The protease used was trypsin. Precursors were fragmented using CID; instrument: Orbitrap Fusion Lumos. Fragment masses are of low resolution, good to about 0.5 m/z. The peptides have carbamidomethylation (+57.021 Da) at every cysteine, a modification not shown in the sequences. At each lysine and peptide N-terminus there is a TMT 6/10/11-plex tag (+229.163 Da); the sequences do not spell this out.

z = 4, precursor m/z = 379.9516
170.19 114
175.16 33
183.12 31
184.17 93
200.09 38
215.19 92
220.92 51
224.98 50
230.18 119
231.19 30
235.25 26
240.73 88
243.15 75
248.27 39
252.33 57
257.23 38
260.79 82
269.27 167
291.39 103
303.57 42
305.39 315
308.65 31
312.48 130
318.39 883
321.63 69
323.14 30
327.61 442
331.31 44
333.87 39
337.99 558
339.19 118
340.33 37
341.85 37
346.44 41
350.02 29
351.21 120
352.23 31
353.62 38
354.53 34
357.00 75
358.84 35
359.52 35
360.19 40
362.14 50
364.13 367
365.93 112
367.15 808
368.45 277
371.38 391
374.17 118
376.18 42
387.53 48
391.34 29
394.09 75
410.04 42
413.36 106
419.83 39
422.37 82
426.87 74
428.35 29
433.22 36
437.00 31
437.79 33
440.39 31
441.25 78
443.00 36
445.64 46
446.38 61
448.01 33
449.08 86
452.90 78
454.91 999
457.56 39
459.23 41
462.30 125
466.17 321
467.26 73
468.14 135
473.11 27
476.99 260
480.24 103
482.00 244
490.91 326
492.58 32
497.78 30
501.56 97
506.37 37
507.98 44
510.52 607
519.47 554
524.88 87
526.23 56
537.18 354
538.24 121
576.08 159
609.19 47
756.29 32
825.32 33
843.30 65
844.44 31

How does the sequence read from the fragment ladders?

For precursor m/z 379.9516 and charge 4+: neutral mass 1515.777 Da.

Start at 19.018 (water plus a proton) and follow the y series from the C-terminus:
y1 175.16: +156.14 = R
y3 466.17: +291.01 = a gap (could be C(+57.02) + M, or Q + Y, in either order)
y4 537.18: +71.01 = A
MH+ minus the last y ion: 979.60 = a gap, not read here

b ions read from the N-terminal end; the starting point is a proton (1.007):
b1 367.15: +366.14 = H with the terminal +229.16
b2 480.24: +113.09 = L/I
b3 609.19: +128.95 = E
b4 756.29: +147.10 = F
b5 843.30: +87.01 = S

Between the cleavages of b 843.30 and y 537.18, by the precursor mass: 137.31 = H

That gives HLEFSHA[gap 291.01]R; these steps do not settle the rest. Leu and Ile weigh the same, so both are written L.

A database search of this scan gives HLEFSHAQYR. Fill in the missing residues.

The gap of 291.01 is QY, calculated 291.122.
Calculated mass 1515.779 Da; observed 1515.777 Da.

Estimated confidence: 99%
Assignments:
175.16	y1
466.17	y3
537.18	y4
269.27	y4^2+
454.91	y7^2+
519.47	y8^2+
576.08	y9^2+
367.15	b1
184.17	b1^2+
480.24	b2
240.73	b2^2+
609.19	b3
305.39	b3^2+
756.29	b4
843.30	b5
422.37	b5^2+
490.91	b6^2+
327.61	b6^3+
449.08	y3-17
462.30	b2-18
413.36	b5-18^2+
337.99	y2 or y5^2+
467.26	y3 iso1
538.24	y4 iso1
844.44	b5 iso1